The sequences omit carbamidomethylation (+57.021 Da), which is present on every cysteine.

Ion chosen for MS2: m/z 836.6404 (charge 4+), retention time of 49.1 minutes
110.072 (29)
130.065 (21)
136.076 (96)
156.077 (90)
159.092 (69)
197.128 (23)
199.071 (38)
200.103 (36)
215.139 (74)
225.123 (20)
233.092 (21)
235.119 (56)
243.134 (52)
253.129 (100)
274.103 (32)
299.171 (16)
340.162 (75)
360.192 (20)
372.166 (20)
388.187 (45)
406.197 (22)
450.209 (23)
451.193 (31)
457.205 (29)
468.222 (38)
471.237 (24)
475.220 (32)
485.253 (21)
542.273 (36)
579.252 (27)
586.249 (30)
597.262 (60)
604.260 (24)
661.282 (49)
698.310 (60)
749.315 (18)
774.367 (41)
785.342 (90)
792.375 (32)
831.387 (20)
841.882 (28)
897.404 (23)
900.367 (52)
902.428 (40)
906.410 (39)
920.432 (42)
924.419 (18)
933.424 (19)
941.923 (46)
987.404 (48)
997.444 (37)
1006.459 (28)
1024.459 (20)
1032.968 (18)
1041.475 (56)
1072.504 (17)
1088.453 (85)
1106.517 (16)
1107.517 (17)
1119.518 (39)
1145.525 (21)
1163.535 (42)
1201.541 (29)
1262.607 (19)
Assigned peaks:
156.077 y(1) +H
253.129 y(2) +P
340.162 y(3) +S
468.222 y(4) +Q
597.262 y(5) +E
698.310 y(6) +T
785.342 y(7) +S
900.367 y(8) +D
987.404 y(9) +S
1088.453 y(10) +T
1201.541 y(11) +L
841.882 y(16)(2+)
906.410 y(17)(2+) +E
941.923 y(18)(2+) +A
1041.475 y(20)(2+) +AQ
1119.518 y(22)(2+) +GV
243.134 b(2) +EL
406.197 b(3) +Y
792.375 b(7)
920.432 b(9) +GA
1106.517 b(10) +W
1163.535 b(11) +G
1262.607 b(12) +V
235.119 y(2)-18
450.209 y(4)-18
451.193 y(4)-17
579.252 y(5)-18
897.404 y(17)-18(2+)
997.444 y(19)-17(2+)
1032.968 y(20)-17(2+)
225.123 b(2)-18
388.187 b(3)-18
475.220 b(4)-18
604.260 b(5)-18
661.282 b(6)-18
774.367 b(7)-18
831.387 b(8)-18
902.428 b(9)-18
1145.525 b(11)-18
1006.459 b(20)-18(2+)
215.139 a(2)
200.103 int(AQ)
274.103 int(SEG)
299.171 int(VAQ)
372.166 int(GAWG)
110.072 immonium H
136.076 immonium Y
159.092 immonium W
1107.517 b(10) isotope
Match: ELYSEGLGAWGVAQAEGSSHILTSDSTEQSPH - 99%
Mods: none
Chemical formula: C143H215N39O54
Theoretical neutral mass: 3342.5277 Da
Precursor error: +1.4 ppm
Share of listed intensity explained: 85%
Cleavages seen: 21 of 31
Protein's organism: Homo sapiens
Stretches of unproven order: E1-L2, S4-L7, G8-A9, A13-Q14, G17-I21

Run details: Sampled organism(s): Homo sapiens. The technique used to fragment the peptides was HCD.